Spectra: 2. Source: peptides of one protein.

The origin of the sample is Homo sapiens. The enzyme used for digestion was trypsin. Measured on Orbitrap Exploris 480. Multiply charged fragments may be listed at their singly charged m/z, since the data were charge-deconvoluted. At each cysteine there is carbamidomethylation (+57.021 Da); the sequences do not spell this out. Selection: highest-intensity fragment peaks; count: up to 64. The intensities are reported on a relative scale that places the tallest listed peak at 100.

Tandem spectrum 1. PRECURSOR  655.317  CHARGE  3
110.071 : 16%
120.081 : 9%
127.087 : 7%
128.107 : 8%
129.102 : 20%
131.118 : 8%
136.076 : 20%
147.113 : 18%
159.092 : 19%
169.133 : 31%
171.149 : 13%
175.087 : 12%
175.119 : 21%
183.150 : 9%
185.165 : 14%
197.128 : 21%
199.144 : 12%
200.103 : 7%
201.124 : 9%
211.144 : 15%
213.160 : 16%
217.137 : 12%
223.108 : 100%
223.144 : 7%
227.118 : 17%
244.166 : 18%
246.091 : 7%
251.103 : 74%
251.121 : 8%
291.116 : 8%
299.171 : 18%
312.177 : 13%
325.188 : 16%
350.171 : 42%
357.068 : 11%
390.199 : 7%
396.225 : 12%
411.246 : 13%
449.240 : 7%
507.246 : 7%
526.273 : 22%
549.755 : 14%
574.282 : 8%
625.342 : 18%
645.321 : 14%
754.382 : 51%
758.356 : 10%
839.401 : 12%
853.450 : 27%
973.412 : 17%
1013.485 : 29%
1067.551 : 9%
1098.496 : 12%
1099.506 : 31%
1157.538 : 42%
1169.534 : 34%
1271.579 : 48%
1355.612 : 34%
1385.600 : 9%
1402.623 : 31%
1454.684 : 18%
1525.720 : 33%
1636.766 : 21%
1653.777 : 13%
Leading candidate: SYVVIMNGSCVEVDVHR [99%]
Ion assignments: 110.071 Imm-H | 136.076 Imm-Y | 171.149 int VV-CO | 175.119 y1 | 185.165 int VI-CO | 199.144 int VV | 213.160 int VI | 223.108 a2 | 246.091 int MN | 251.103 b2 | 312.177 y2 | 350.171 b3 | 411.246 y3 | 449.240 b4 | 507.246 y8^2+ | 526.273 y4 | 625.342 y5 | 754.382 y6 | 758.356 y13^2+ | 853.450 y7 | 1013.485 y8 | 1157.538 y10 | 1271.579 y11 | 1385.600 y12-NH3 | 1402.623 y12

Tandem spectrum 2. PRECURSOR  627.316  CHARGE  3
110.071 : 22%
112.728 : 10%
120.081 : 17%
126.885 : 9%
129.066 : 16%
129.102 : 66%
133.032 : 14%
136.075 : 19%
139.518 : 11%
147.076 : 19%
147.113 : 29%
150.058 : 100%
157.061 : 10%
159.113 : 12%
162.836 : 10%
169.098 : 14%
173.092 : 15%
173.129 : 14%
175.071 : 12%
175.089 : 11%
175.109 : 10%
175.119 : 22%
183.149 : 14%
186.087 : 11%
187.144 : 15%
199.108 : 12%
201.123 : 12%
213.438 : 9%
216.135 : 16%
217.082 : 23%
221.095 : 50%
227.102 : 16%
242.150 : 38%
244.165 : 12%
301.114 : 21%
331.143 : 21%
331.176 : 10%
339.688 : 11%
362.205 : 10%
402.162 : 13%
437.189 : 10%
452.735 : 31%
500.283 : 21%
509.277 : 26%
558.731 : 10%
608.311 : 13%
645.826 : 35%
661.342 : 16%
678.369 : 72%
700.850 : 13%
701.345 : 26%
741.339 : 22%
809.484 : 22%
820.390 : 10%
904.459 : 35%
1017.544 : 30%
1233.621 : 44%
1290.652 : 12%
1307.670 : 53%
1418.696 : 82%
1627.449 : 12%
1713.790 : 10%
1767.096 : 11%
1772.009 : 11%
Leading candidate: KIHNANPELTDGQIQAM [99%]
Ion assignments: 110.071 Imm-H | 150.058 y1 | 186.087 int NA | 199.108 int PE-CO | 217.082 int TD | 221.095 y2 | 227.102 int PE | 242.150 int QI | 301.114 int DGQ | 331.143 y3-H2O | 331.176 b6-NH3^2+ | 339.688 b6^2+ | 402.162 int TDGQ | 437.189 int HNAN | 452.735 b8^2+ | 509.277 b9^2+ | 608.311 b11-H2O^2+ | 645.826 b12^2+ | 661.342 b6-NH3 | 678.369 b6 | 700.850 b13-H2O^2+ | 701.345 b13-NH3^2+ | 904.459 b8 | 1017.544 b9 | 1233.621 b11 | 1290.652 b12 | 1418.696 b13

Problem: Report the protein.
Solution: Acetyl-CoA carboxylase 1 (ACACA, Q13085).